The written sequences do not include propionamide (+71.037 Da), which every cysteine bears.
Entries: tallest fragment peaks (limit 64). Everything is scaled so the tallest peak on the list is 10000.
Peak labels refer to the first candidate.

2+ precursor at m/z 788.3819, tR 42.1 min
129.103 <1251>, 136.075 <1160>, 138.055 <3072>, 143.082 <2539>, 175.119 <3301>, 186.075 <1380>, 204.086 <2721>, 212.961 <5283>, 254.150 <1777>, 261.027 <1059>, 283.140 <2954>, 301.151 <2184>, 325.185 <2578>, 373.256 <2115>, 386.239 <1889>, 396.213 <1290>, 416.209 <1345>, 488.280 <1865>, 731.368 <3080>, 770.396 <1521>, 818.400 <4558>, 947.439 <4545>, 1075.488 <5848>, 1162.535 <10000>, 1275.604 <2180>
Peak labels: 175.12: y1 +R; 373.26: y3 +VV; 488.28: y4 +D; 731.37: y7 +GAD; 818.40: y8 +S; 947.44: y9 +E; 1075.49: y11 +GA; 1162.54: y12 +S; 1275.60: y13 +L; 143.08: b2 +AA; 301.15: b4 +AS; 283.14: b4-H2O
Candidates:
1. AAASLSGAESGADDVVR, 0.99
Precursor mass error: -2.8 ppm
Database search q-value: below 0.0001
Protein: RUN and FYVE domain-containing protein 1 (RUFY1, A0AAA9T405)
Residues: 68-84
Species: Bos taurus
Neutral mass: 1574.749 Da
Stretches of unproven order: A3-S4, G7-A8, G11-D13

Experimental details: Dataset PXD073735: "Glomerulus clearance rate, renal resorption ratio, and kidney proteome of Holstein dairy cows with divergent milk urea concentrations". Biological source: Bos taurus. Experimental condition: strain: German Holstein; material: kidney cortex and medulla; medium: total mixed ration, 15% crude protein. Protease used: trypsin. The measurements were made on Q Exactive HF.